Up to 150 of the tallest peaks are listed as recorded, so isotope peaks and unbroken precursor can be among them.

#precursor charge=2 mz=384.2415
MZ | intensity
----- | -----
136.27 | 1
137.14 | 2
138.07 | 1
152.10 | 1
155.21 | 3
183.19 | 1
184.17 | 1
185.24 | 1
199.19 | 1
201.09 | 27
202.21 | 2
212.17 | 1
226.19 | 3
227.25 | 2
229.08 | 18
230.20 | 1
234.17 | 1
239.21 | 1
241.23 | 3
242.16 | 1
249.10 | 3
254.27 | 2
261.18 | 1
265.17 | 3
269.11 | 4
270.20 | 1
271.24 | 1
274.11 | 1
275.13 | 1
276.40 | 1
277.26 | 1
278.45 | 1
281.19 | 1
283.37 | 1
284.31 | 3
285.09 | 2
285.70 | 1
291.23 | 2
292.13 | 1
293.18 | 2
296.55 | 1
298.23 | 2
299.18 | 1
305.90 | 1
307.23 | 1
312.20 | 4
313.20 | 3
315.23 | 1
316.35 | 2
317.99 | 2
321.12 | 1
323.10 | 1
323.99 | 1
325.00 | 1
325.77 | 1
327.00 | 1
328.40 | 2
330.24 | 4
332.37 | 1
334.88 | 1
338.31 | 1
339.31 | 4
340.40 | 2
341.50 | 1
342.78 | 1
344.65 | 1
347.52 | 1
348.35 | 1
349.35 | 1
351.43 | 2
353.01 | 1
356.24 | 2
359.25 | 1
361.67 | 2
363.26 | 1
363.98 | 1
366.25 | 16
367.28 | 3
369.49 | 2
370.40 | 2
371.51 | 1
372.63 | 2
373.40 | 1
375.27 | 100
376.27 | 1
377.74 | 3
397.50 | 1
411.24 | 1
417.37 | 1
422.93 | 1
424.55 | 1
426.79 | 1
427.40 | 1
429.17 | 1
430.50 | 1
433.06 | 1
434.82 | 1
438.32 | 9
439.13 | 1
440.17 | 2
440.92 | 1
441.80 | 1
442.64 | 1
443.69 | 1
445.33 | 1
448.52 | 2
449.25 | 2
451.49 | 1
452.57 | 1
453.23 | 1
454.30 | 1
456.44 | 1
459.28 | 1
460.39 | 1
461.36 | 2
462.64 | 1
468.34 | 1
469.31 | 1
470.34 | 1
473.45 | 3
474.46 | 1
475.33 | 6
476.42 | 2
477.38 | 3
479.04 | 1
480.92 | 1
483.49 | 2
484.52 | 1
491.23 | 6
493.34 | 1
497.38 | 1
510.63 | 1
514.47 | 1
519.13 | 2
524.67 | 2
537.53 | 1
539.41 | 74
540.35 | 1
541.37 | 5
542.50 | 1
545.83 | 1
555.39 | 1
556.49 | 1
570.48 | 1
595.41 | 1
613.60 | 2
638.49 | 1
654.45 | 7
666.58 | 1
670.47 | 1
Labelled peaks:
* 155.21 = y1
* 226.19 = y2
* 339.31 = y3
* 438.32 = y4
* 539.41 = y5
* 229.08 = b2
* 330.24 = b3
* 137.14 = y1-H2O
* 312.20 = b3-H2O
* 201.09 = a2
* 375.27 = precursor-H2O 2+
* 439.13 = y4 iso1
* 540.35 = y5 iso1
Best match: DLTVIAK[+8.0142] (confidence 0.95)
Modifications: a heavy SILAC label on K7; Formula: C28[13C]6H62N6[15N]2O11; Calculated mass: 766.4680 Da; Precursor error: +0.6 ppm; Bonds covered: 5 of 6; Protein match: ATP-dependent Clp protease ATP-binding subunit ClpC (clpC, Q99W78); Protein positions: 169-175; Protein's organism: Staphylococcus aureus

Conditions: Source species: Staphylococcus aureus subsp. aureus str. Newman. Cleaved with trypsin. MS2 fragmentation method: CID. Low-resolution MS/MS; allow 0.5 m/z on fragment masses.